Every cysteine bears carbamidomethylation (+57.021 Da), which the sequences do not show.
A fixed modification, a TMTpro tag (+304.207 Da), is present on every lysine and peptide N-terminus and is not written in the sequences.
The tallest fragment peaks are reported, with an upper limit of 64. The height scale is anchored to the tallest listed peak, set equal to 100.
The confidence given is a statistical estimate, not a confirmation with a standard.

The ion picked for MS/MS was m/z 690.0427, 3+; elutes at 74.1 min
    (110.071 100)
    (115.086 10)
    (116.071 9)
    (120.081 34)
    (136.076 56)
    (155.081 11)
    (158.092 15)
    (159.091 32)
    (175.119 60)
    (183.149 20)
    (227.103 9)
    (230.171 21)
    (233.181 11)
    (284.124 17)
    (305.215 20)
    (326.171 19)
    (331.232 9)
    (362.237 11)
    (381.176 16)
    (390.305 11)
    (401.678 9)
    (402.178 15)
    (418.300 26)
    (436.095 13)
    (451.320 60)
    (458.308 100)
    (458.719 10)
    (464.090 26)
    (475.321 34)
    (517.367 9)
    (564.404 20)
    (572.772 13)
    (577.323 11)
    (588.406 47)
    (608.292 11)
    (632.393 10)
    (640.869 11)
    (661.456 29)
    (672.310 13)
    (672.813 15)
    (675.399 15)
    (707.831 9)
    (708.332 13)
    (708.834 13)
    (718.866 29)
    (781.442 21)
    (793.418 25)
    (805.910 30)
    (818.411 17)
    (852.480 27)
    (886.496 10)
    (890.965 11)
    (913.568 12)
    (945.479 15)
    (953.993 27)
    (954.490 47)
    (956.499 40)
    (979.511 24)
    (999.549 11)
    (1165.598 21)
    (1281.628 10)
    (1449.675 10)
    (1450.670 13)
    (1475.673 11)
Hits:
#1 LVDRDSVWGYDLGLR - 99%
Modified residues: only the fixed ones
Calculated mass: 2067.1074 Da
Precursor mass error: -0.5 ppm
Matched intensity: 32%
Bonds covered: 8 of 14
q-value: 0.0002
Protein match: Myogenesis-regulating glycosidase (MYORG, Q6NSJ0)
Organism: Homo sapiens
Marked peaks: 136.076 is imm(Y), 158.092 is y1-NH3, 159.091 is imm(W), 175.119 is y1, 305.215 is whole tag, 390.305 is a1, 418.300 is b1, 458.308 is y4, 517.367 is b2, 632.393 is b3, 718.866 is y12²⁺, 793.418 is y7, 805.910 is b11²⁺, 886.496 is b5-NH3, 890.965 is b13²⁺, 1165.598 is y10

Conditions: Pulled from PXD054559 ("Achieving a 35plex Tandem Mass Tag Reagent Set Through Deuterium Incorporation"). Sample organism: Homo sapiens. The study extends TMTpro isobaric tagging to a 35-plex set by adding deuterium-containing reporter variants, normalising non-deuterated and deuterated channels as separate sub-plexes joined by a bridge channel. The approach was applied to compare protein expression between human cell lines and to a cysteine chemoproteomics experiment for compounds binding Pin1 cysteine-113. The sample: material: cells. Enzymatic digestion was performed using trypsin. Tandem mass spectra were obtained by HCD.